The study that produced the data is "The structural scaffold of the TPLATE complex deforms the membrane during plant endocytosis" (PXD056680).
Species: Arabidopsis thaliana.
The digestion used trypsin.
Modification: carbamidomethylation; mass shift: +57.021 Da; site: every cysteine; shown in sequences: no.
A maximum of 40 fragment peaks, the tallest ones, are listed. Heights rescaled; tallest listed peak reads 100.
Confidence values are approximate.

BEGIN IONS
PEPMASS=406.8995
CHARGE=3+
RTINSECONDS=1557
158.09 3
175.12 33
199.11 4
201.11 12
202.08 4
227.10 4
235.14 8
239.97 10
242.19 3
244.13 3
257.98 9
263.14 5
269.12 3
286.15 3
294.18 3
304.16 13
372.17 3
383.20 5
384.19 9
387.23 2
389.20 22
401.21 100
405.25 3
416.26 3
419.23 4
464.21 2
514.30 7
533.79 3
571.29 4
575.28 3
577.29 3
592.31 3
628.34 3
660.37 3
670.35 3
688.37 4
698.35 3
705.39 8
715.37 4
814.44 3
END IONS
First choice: IKYVSNLPER
Confidence: near certain, 99%
Other possibilities: n/a
Precursor mass error: -0.1 ppm
Backbone bonds with an ion: 8 of 9
Neutral mass: 1217.677 Da
Residues the ladder does not order: I1-K2
Assigned peaks:
  175.12 y1
  304.16 y2
  401.21 y3
  201.11 y3++
  514.30 y4
  628.34 y5
  715.37 y6
  814.44 y7
  242.19 b2
  405.25 b3
  705.39 b6
  158.09 y1-NH3
  286.15 y2-H2O
  383.20 y3-H2O
  384.19 y3-NH3
  698.35 y6-NH3
  387.23 b3-H2O
  688.37 b6-NH3
  199.11 int PE-CO
  202.08 int SN
  227.10 int PE
  235.14 int YV-CO
  263.14 int YV
  464.21 int YVSN